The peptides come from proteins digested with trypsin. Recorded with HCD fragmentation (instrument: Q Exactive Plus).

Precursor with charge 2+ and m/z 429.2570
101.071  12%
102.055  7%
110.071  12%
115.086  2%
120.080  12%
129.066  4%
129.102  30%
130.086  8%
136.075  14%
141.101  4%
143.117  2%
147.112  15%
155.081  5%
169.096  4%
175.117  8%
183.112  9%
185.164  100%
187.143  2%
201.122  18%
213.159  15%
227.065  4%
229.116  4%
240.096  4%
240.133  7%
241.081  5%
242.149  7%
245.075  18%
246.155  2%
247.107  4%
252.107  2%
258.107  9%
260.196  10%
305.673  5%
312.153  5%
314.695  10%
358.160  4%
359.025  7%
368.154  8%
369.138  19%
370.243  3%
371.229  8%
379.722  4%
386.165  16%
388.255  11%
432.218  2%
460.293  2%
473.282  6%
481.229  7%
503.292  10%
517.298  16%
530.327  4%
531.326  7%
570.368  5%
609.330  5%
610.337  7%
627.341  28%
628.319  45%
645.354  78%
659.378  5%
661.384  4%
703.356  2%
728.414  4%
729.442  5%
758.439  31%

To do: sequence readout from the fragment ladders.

The precursor has m/z 429.2570 and charge 2+, which gives a neutral mass of 856.499 Da.

Stepping through the y ions from the C-terminus, beginning from water plus a proton (19.018):
y1 147.112: +128.094 = K
y2 260.196: +113.084 = L/I
y3 388.255: +128.059 = Q
y4 517.298: +129.043 = E
y5 645.354: +128.056 = Q
y6 758.439: +113.085 = L/I
MH+ minus the last y ion: 99.07 = V

It matches VIQEQLK, which is 856.502 Da by calculation. The mass differences alone cannot distinguish L from I.

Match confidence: confident, 99%
Marked peaks: immonium Q 101.071, immonium E 102.055, y1-H2O+ 129.102, y1-NH3+ 130.086, y1+ 147.112, a2+ 185.164, b2+ 213.159, int QE-H2O 240.096, int IQ 242.149, int QE 258.107, y2+ 260.196, int QEQ-H2O 368.154, y3-H2O+ 370.243, y3-NH3+ 371.229, y6++ 379.722, int QEQ 386.165, y3+ 388.255, y4+ 517.298, y5-H2O+ 627.341, y5+ 645.354, y6+ 758.439